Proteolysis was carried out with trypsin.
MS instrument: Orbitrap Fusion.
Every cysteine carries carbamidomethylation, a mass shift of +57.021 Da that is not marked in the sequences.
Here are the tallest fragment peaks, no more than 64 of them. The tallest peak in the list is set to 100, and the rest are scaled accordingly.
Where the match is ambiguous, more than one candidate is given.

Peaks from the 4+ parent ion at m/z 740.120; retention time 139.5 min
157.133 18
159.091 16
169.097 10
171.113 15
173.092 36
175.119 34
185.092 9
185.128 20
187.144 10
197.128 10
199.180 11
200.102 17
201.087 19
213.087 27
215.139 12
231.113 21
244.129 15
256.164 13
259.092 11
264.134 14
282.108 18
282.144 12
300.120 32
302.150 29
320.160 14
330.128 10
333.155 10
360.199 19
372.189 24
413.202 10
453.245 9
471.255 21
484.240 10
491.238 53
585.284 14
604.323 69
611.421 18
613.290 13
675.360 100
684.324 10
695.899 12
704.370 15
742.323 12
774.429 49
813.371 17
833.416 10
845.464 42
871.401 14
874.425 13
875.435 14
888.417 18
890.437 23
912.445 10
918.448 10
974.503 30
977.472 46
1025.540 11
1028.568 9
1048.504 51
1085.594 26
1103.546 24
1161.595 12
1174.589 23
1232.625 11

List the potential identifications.
- TAAQVMTANPTTIAPDSLAEEAVAIMNAR, probability 0.99

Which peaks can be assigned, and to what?
157.133 -> int IA-CO, 169.097 -> int AP, 171.113 -> int AV, 173.092 -> b2, 175.119 -> y1, 185.092 -> int PD-CO, 185.128 -> int IA, 187.144 -> int TI-CO, 197.128 -> int TI-H2O, 200.102 -> int AQ, 201.087 -> int AE, 213.087 -> int PD, 215.139 -> int TI, 244.129 -> b3, 259.092 -> int EE, 282.108 -> int PDS-H2O, 300.120 -> int PDS, 330.128 -> int AEE, 360.199 -> y3, 372.189 -> b4, 413.202 -> int PDSL, 453.245 -> b5-H2O, 471.255 -> b5, 484.240 -> int PDSLA, 491.238 -> y4, 604.323 -> y5, 675.360 -> y6, 774.429 -> y7, 845.464 -> y8, 871.401 -> b9-NH3, 888.417 -> b9, 974.503 -> y9, 1103.546 -> y10, 1174.589 -> y11